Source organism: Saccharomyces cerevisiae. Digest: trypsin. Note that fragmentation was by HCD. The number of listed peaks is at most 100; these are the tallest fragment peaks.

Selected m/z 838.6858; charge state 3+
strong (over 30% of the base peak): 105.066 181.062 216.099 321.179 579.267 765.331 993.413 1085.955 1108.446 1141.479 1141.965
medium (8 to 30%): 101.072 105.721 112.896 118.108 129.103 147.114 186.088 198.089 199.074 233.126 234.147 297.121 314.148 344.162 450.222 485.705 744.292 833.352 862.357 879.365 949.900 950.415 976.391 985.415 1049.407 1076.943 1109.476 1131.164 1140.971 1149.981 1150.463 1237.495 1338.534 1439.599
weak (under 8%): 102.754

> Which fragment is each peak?
101.072 → immonium Q
129.103 → y1-H2O
147.114 → y1
186.088 → int QG
198.089 → b2-H2O
199.074 → b2-NH3
216.099 → b2
234.147 → y2
314.148 → int QQG
321.179 → y3
344.162 → b3
450.222 → y4
579.267 → y5
765.331 → y7
862.357 → y8-NH3
879.365 → y8
949.900 → y17²⁺
976.391 → y9-NH3
993.413 → y9
1076.943 → y20-H2O²⁺
1085.955 → y20²⁺
1108.446 → y10
1140.971 → b21²⁺
1141.479 → y21-NH3²⁺
1149.981 → y21²⁺
1237.495 → y11
1338.534 → y12
1439.599 → y13

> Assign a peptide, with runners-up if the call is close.
SQQGQSDDKTTTEDNNGEEESSK
Estimated probability: 99%

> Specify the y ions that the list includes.
y1, y2, y3, y4, y5, y7, y8, y9, y10, y11, y12, y13, y17, y20 and y21.